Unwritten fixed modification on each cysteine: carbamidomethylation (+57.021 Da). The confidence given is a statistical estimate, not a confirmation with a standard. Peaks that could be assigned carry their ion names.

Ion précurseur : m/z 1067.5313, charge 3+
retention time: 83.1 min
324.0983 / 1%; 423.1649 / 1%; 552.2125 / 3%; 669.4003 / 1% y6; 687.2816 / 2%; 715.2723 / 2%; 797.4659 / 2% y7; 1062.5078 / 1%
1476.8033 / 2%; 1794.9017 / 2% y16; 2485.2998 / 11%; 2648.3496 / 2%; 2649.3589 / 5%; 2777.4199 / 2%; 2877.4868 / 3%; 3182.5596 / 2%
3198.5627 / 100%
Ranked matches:
1. DVTSDSGSISVSGLTPGTEYTYSVQPIINGR, probability 60%
2. YCVEYPNCPAELVKPIHELAVQAVANSK as its M+1 isotope, probability 15%
Another sequence also explains some of the peaks.
Measured neutral mass: 3199.572 Da

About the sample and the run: The enzyme used for digestion was trypsin. The measurements were made on timsTOF Pro.